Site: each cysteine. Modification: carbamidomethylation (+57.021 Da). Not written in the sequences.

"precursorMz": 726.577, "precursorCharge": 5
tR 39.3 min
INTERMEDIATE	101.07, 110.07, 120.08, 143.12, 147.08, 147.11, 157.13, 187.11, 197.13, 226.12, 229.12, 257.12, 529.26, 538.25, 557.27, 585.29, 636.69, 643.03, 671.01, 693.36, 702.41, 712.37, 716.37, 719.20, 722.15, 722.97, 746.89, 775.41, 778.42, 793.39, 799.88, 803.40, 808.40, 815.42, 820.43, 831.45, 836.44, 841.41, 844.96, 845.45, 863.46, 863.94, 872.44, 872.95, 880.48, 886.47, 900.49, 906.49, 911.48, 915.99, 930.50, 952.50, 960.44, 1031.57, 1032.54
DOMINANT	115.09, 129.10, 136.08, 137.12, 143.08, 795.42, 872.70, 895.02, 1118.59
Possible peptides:
- AANFENHSGKLGATAEKAAAVGTANKSTVEGIQASVK as its M+1 isotope	probable, 90%
Formula: C154H255N47O54
Calculated monoisotopic mass: 3626.8653 Da
Explained intensity: 54%
Protein's organism: Homo sapiens
Observed mass: 3627.849 Da (M+1 peak)
Marked peaks: 129.10 y_1-H2O | 115.09 a_2 | 795.42 y_16^2+ | 143.08 b_2 | 1118.59 y_11 | 702.41 y_7 | 831.45 y_8 | 257.12 b_3 | 147.11 y_1 | 915.99 y_19^2+ | 845.45 y_17^2+ M+1 | 1031.57 y_10 | 120.08 F immonium | 863.94 b_17^2+ | 585.29 b_11^2+ | 101.07 Q immonium | 110.07 H immonium | 844.96 y_17^2+ | 799.88 b_16^2+ | 820.43 y_26^3+ | 229.12 int VE | 836.44 y_17-NH3^2+ | 880.48 y_18^2+ | 930.50 y_9 | 187.11 int SV | 1032.54 y_32^3+ | 722.97 precursor-NH3^5+

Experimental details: The sample material stems from Homo sapiens. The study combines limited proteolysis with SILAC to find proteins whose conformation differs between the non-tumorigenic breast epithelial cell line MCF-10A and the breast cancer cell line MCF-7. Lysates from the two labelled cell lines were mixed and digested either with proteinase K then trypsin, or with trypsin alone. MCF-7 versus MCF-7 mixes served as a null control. Sample conditions: material: cell lysate; method: SILAC, Q Exactive; silac pair: MCF-10A vs MCF-7. The peptides come from proteins digested with trypsin. The fragments were produced by HCD.